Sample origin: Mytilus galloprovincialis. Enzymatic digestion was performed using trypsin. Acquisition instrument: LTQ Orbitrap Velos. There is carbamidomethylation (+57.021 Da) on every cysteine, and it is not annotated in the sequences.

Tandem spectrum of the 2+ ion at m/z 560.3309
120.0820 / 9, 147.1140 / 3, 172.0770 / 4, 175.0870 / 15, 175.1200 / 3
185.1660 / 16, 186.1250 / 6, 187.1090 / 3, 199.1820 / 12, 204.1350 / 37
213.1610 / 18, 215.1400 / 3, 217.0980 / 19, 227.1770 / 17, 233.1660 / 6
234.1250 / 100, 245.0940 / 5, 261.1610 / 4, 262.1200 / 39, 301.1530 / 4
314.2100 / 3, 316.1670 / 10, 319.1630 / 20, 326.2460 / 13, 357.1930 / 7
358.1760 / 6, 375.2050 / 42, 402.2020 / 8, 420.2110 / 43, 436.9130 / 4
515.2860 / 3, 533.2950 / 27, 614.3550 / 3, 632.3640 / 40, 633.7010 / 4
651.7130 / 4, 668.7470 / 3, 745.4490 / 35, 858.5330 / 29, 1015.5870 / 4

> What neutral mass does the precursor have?
Using (m/z − 1.00728) × 2, the mass is 1118.647 Da.

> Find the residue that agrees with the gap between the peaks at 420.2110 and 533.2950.
It works out to 113.0840, which fits leucine or isoleucine (L/I) (residue mass 113.0841).

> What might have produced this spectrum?
NFLIVITDGK, probability 99%

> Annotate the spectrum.
immonium F 120.0820
y1 147.1140
internal IV-CO 185.1660
y2-H2O 186.1250
y2-NH3 187.1090
internal LI-CO 199.1820
y2 204.1350
internal IV 213.1610
internal IT 215.1400
internal LI 227.1770
internal FL-CO 233.1660
a2 234.1250
b2-NH3 245.0940
internal FL 261.1610
b2 262.1200
y3-H2O 301.1530
internal VIT 314.2100
y3 319.1630
internal LIV 326.2460
b3-H2O 357.1930
b3-NH3 358.1760
b3 375.2050
y4-H2O 402.2020
y4 420.2110
y5-H2O 515.2860
y5 533.2950
y6-H2O 614.3550
y6 632.3640
y7 745.4490
y8 858.5330

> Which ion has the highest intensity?
That's a2 at m/z 234.1250, in other words the first 2 residues (NF), charge 1+, minus CO.

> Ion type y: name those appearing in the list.
y1, y2, y3, y4, y5, y6, y7 and y8.

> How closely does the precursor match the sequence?
Theory gives m/z 560.3241; the error is then +12.2 ppm.

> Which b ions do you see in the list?
b2 and b3.